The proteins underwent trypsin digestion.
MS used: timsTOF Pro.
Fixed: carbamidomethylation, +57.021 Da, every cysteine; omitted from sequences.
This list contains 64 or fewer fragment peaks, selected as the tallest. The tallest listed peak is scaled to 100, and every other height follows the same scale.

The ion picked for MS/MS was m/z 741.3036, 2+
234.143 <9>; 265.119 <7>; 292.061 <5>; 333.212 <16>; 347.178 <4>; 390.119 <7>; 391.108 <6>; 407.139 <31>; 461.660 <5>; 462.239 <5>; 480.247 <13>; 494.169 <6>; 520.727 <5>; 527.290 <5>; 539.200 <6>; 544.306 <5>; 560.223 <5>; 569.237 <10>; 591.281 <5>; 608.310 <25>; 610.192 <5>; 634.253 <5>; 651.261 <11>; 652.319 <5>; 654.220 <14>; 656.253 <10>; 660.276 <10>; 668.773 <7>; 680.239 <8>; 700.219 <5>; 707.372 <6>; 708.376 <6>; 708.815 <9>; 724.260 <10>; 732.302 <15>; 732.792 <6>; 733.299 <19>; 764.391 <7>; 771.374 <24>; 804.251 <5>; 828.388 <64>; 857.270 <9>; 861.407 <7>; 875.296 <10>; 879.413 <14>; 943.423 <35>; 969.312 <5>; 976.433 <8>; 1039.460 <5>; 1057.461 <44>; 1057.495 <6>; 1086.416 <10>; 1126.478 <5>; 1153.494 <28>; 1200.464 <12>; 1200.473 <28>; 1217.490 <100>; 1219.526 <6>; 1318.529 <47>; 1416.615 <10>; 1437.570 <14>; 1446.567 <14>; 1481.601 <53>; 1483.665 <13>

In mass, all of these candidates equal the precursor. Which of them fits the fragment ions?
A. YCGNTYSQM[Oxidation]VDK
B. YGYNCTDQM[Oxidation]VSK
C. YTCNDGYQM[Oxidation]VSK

The answer is C. Matched fragment ions of the b and y series: 1 for A, 5 for B and 13 for C.

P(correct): 99%
Marked peaks:
y(2): 234.143
b(2): 265.119
y(3): 333.212
b(3)-H2O: 407.139
y(4)-H2O: 462.239
y(4): 480.247
y(9)-NH3^2: 520.727
b(4): 539.200
y(5)-CH4SO: 544.306
y(5)-NH3: 591.281
y(5): 608.310
y(11)-NH3^2: 651.261
b(5): 654.220
y(6)-CH4SO: 707.372
prec-H2O^2: 732.302
prec-NH3^2: 732.792
y(7)-CH4SO: 764.391
y(6): 771.374
y(7): 828.388
b(7)-NH3: 857.270
y(8): 943.423
y(9)-H2O: 1039.460
y(9): 1057.461
y(10)-CH4SO: 1153.494
y(10)-NH3: 1200.464
y(10): 1217.490
y(11): 1318.529
prec: 1481.601